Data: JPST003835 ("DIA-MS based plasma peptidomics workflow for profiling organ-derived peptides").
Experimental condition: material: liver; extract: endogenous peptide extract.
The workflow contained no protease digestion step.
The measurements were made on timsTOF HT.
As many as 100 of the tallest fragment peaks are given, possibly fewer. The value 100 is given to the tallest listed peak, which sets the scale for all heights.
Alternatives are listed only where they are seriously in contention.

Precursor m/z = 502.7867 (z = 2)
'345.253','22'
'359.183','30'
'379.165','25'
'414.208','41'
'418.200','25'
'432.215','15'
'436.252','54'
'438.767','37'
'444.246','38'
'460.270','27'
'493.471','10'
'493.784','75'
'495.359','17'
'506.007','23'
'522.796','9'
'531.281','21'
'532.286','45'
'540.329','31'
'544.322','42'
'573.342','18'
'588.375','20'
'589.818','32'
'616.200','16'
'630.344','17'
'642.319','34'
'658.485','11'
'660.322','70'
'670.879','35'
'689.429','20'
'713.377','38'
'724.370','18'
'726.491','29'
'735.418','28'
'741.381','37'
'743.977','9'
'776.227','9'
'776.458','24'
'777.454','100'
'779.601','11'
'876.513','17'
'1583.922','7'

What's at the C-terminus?
Valine, i.e. V.

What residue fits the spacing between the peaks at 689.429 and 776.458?
The separation is 87.029, consistent with serine (S) at residue mass 87.032.

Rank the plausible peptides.
EVSTKDVKV
ID confidence: 99%

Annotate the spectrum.
345.253 (y3) | 432.215 (int. STKD) | 444.246 (b8++) | 460.270 (y4) | 493.784 (p-H2O++) | 588.375 (y5) | 642.319 (b6-H2O) | 660.322 (b6) | 689.429 (y6) | 741.381 (b7-H2O) | 776.458 (y7)

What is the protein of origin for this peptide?
Carbamoyl-phosphate synthase [ammonia], mitochondrial (Cps1, Q8C196), residues 203 to 211.